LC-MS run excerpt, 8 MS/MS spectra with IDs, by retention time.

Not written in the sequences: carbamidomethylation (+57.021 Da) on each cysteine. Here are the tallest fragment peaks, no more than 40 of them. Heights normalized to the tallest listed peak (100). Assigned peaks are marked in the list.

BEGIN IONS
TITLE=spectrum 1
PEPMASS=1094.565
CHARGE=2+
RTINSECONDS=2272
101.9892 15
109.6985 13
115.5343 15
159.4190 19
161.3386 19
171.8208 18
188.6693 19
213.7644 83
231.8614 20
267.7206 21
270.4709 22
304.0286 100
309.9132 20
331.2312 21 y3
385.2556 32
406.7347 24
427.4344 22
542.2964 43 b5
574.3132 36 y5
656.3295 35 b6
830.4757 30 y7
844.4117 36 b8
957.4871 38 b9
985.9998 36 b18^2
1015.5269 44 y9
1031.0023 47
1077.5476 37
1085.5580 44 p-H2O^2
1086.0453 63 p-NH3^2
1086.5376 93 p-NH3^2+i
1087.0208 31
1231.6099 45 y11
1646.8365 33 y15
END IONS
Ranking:
  KGNIENSTLSEGQKQNEIAK, probability 0.90
Theoretical neutral mass: 2187.1131 Da

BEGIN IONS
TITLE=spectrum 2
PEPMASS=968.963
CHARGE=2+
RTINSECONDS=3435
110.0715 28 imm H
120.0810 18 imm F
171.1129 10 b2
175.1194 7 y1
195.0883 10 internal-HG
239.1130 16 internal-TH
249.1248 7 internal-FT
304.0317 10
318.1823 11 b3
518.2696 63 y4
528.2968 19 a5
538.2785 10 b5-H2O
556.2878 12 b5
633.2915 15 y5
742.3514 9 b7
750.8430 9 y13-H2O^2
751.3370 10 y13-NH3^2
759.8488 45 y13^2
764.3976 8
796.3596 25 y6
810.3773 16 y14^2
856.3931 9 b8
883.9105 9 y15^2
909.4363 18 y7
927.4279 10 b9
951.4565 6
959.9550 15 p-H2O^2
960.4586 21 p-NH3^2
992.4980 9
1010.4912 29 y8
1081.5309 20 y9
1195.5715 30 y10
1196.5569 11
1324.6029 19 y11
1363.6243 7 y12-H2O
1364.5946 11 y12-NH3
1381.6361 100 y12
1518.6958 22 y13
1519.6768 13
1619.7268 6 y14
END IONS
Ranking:
  VAFTHGENATLYDTQNR, probability 0.99
Theoretical neutral mass: 1935.9075 Da; Taxon: Helicobacter cinaedi

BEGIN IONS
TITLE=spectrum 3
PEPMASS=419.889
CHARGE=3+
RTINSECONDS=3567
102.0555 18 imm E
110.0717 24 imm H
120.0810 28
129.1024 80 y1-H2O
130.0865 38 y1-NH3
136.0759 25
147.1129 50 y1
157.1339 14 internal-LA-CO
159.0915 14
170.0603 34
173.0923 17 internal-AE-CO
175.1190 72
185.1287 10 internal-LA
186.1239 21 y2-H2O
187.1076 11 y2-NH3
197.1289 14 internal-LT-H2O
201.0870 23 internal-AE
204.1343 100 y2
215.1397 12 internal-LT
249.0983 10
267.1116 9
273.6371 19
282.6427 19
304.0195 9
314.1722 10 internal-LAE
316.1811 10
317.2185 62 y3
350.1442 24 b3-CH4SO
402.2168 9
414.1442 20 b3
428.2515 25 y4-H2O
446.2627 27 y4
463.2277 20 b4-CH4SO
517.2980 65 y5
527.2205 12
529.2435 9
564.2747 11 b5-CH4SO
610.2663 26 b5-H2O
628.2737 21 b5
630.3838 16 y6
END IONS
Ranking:
  M(ox)EHLTLAEIGK, probability 0.99
Theoretical neutral mass: 1256.6435 Da; Taxon: Helicobacter cinaedi

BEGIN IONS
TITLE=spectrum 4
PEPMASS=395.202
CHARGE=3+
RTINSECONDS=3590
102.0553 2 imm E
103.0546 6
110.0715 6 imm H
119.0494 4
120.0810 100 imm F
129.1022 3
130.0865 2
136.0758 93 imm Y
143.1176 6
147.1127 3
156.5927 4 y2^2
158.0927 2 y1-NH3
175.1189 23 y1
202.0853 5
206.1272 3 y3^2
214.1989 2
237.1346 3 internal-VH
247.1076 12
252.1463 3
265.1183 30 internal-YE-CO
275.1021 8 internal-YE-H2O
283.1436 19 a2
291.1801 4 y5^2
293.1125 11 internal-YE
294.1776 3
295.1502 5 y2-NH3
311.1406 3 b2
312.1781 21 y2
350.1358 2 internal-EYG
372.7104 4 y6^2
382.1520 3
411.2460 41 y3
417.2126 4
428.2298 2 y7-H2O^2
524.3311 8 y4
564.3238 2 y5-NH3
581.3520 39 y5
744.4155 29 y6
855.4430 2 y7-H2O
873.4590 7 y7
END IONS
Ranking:
  FYEYGIVHR, probability 0.99
Theoretical neutral mass: 1182.5822 Da; Taxon: Helicobacter cinaedi

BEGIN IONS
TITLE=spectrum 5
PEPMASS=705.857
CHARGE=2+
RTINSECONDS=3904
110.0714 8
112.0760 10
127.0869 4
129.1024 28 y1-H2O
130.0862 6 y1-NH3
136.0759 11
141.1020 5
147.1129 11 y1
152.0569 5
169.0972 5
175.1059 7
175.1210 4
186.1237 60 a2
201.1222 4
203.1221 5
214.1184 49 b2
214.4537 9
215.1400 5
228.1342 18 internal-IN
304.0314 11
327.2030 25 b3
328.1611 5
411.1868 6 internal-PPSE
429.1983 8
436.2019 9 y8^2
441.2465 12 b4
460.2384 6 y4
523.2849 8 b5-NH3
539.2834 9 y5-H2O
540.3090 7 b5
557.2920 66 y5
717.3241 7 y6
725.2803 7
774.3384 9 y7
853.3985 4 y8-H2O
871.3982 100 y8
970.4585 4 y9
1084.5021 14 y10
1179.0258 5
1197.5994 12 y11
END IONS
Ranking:
  NVINVPGCPPSEK, probability 0.99
Theoretical neutral mass: 1409.6973 Da; Taxon: Helicobacter cinaedi

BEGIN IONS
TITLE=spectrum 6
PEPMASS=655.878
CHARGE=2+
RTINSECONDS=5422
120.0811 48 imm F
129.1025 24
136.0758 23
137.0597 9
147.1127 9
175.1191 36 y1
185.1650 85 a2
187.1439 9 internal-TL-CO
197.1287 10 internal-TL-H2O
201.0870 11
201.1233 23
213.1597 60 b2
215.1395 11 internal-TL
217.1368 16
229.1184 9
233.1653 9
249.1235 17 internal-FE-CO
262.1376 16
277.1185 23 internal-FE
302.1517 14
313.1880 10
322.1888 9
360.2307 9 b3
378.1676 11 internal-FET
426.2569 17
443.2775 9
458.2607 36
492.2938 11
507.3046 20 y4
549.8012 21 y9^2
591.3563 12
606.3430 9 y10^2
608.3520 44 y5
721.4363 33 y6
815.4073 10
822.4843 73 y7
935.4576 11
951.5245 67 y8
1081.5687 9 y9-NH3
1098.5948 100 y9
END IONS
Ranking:
  VLFETLTGFKR, probability 0.99
Theoretical neutral mass: 1309.7394 Da; Taxon: Helicobacter cinaedi

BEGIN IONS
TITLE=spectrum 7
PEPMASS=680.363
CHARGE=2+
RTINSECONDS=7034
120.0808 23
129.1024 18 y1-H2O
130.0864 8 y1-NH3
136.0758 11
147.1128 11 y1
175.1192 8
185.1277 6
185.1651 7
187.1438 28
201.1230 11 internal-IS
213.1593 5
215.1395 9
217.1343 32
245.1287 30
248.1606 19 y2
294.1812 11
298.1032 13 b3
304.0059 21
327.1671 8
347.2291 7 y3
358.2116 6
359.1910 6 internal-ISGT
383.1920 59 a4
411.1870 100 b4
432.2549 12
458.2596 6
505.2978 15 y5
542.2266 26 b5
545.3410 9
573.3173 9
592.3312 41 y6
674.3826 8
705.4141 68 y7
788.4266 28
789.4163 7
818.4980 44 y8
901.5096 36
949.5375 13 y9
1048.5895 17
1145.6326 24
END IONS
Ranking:
  (pyro)-QADLMIISGTVTK, probability 0.99
Theoretical neutral mass: 1358.7116 Da; Taxon: Helicobacter cinaedi

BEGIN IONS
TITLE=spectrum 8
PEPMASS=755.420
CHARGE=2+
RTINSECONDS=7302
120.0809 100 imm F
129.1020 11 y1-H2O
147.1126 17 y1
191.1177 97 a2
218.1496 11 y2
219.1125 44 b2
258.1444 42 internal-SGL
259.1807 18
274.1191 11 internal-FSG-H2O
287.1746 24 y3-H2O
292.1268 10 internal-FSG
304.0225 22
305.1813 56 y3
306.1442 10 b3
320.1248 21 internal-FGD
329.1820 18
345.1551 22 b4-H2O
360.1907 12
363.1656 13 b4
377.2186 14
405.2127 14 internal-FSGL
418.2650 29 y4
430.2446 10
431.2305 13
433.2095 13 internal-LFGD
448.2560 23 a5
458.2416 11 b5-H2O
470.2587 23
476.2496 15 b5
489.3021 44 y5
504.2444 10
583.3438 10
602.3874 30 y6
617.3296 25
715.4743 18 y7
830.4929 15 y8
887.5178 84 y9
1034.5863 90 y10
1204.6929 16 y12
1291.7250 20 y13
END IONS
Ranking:
  AFSGLFGDIIAISAK, probability 0.99
Theoretical neutral mass: 1508.8239 Da; Taxon: Helicobacter cinaedi

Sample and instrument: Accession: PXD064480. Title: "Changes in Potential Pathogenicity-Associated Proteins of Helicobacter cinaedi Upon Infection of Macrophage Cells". Source organism: Helicobacter cinaedi CCUG 18818 = ATCC BAA-847. Sample details: strain: ATCC BAA-847. Digestion enzyme: trypsin. Acquisition was done on Q Exactive HF.